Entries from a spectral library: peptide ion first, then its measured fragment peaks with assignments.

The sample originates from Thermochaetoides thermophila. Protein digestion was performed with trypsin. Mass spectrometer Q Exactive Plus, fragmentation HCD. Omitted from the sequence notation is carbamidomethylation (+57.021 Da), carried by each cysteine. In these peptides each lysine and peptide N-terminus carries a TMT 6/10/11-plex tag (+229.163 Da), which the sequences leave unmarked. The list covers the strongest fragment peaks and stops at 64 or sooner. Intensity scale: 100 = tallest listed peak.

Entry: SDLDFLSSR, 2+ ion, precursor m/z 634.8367
104.0526 10
110.0710 22
120.0805 31 immonium F
136.0753 33
158.0920 10 y1-NH3
173.4713 10
175.1185 29 y1
190.0529 11
213.0863 8
230.1696 49 cleaved tag
237.1227 8
245.1237 11 y2-NH3
248.1801 52
332.1554 12 y3-NH3
376.2746 42
432.2278 33 b2
463.3066 67
504.3335 12
544.3286 10
545.3099 8 b3
549.9596 10
550.2938 13
598.9839 18
599.3185 16
599.6517 12
603.4018 12
604.9933 9
609.3344 83 y5
619.8311 10
625.8314 30 prec-H2O^2+
626.3802 24
627.3743 10
650.3393 12
650.6744 14
651.0087 10
660.3394 100 b4
662.4024 14
693.3533 10
693.6891 14
694.0225 11
699.3461 16
727.4175 17
788.9185 13
789.4183 16
798.4548 9
807.4081 52 b5
819.4559 12
824.4366 22
836.4041 10
837.4487 32 y7
880.4489 9
897.9719 19
906.4843 26
906.9858 38
920.4926 24 b6
932.5427 10
952.4703 8 y8
975.5114 8
1007.5250 10 b7
1039.5094 13
1094.5239 8
1110.5389 17
1111.5392 54
1114.5469 30
Confidence in the match: secure